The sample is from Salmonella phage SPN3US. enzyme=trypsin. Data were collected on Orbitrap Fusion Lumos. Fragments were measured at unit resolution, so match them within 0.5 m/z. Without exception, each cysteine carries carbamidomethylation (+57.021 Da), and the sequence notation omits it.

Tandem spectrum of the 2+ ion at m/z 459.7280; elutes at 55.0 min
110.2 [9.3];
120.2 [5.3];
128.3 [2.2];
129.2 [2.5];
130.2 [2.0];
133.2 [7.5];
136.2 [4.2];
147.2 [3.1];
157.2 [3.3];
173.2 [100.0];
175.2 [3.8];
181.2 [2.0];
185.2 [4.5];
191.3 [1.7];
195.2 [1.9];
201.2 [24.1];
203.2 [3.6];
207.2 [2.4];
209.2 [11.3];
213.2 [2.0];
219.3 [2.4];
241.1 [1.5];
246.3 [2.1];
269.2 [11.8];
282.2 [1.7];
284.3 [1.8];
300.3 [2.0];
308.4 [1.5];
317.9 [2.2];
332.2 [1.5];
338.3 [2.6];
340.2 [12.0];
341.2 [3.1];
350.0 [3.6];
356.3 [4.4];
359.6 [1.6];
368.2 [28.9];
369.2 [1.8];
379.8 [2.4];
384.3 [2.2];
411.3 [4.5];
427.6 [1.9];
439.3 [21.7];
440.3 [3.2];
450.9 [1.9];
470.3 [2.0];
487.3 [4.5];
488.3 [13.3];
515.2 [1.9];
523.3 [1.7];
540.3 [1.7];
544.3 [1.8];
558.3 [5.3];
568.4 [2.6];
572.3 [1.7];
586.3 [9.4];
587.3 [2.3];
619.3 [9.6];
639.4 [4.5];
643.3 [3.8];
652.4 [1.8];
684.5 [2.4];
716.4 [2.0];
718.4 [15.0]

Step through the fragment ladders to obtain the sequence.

The precursor has m/z 459.7280 and charge 2+, which gives a neutral mass of 917.441 Da.

From a start of water plus a proton (19.018), the y ions read from the C-terminal end:
y? 133.2: +114.2 = perhaps N, or G + G
y? 488.3: +355.1 = an unresolved gap
y? 619.3: +131.0 = M
y? 718.4: +99.1 = V
The last y ion falls 200.0 short of MH+, which corresponds to a gap (could be A + E, or L/I + S, or T + V, in either order)

Stepping through the b ions from the N-terminus, beginning from a proton (1.007):
b2 201.2: +200.2 = a gap (could be A + E, or L/I + S, or T + V, in either order)
b3 300.3: +99.1 = V
b5 568.4: +268.1 = a gap (could be H + M, in either order)
b6 639.4: +71.0 = A
From: last b ion; to: whole peptide (MH+ - H2O); difference: 261.0 = a gap (could be C(+57.02) + T, or F + N, or M(+15.99) + N, in either order)

Between the cleavages of b 568.4 and y 488.3, by the precursor mass: 137.2 = H
Between the cleavages of b 639.4 and y 133.2, by the precursor mass: 146.9 = F

Combined: [200.2 Da]VMHAF[114.2 Da]. These steps give only the mass of each gap.

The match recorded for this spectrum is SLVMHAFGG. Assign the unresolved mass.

The gap of 200.2 is SL, calculated 200.116.
The gap of 114.2 is GG, calculated 114.043.
Whole peptide: calculated 917.443 Da, measured 917.441.

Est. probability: 0.99
Identified fragments: 110.2 (Imm-H); 120.2 (Imm-F); 133.2 (y2); 173.2 (a2); 201.2 (b2); 300.3 (b3); 488.3 (y5); 568.4 (b5); 619.3 (y6); 639.4 (b6); 718.4 (y7)